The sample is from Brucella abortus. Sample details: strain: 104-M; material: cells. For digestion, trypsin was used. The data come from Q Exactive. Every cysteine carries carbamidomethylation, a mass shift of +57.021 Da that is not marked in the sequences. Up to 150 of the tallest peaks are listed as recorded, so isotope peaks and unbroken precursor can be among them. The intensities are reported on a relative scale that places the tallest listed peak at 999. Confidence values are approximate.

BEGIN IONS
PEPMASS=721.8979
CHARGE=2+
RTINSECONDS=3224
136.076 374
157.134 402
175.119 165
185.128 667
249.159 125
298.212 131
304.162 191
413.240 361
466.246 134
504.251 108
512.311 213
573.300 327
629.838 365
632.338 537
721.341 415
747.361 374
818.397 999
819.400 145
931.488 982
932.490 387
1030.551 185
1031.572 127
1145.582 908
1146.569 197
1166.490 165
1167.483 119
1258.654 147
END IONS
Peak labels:
| m/z | ion |
|---|---|
| 818.397 | y7 |
| 931.488 | y8 |
| 1145.582 | y10 |
| 185.128 | b2 |
| 632.338 | y5 |
| 157.134 | a2 |
| 932.490 | y8 13C |
| 747.361 | y6 |
| 629.838 | y11^2+ |
| 413.240 | b4 |
| 573.300 | y10^2+ |
| 512.311 | b5 |
| 304.162 | y2 |
| 1030.551 | y9 |
| 175.119 | y1 |
| 1258.654 | y11 |
| 819.400 | y7 13C |
| 466.246 | y8^2+ |
| 298.212 | b3 |
Peptide: ALIDVLADKAEER
P(correct): 99%
PTMs: none | Chemical formula: C62H107N17O22 | Matched intensity: 82% | Cleavages seen: 9 of 12 | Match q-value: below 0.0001 | Measured neutral mass: 1441.781 Da